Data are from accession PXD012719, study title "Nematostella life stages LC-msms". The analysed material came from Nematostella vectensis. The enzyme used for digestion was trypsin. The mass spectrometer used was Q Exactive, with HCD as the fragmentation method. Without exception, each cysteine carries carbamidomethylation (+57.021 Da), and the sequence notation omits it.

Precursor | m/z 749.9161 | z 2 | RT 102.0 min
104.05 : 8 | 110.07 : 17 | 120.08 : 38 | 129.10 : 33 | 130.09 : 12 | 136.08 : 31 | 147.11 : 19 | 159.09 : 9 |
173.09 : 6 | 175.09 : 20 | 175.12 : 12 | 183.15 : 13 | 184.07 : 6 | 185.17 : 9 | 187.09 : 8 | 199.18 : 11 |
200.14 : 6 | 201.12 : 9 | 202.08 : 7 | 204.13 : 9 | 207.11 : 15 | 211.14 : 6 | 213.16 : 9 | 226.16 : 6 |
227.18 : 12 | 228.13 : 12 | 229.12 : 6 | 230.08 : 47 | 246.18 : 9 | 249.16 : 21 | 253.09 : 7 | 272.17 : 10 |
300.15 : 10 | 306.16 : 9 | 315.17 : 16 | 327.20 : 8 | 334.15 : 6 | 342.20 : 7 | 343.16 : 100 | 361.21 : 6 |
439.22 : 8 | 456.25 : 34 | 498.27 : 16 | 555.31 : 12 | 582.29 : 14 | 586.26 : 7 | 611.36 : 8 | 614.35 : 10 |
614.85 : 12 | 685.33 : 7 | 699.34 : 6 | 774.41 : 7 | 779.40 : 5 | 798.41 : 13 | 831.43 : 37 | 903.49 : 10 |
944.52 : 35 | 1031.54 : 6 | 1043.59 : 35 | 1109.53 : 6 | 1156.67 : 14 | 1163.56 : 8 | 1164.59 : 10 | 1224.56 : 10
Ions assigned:
b3: 343.16
b2: 230.08
y7: 831.43
y8: 944.52
y9: 1043.59
b4: 456.25
y1-H2O: 129.10
immonium Y: 136.08
y1: 147.11
immonium H: 110.07
y4: 498.27
a3: 315.17
y10: 1156.67
y1-NH3: 130.09
b5: 555.31
int LL: 227.18
int LL-CO: 199.18
int LV-CO: 185.17
int DL-CO: 201.12
int LV: 213.16
y2: 246.18
b4-NH3: 439.22
y5: 611.36
int HD: 253.09
int DLL: 342.20
a2: 202.08
y6: 774.41
int DL: 229.12
y3: 361.21
Possible identities:
1. NDLLVLGYLHDVK, 0.99
Elemental formula: C69H111N17O20
Precursor error: -1.0 ppm
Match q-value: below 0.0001
Organism: Nematostella vectensis
Precursor neutral mass: 1497.818 Da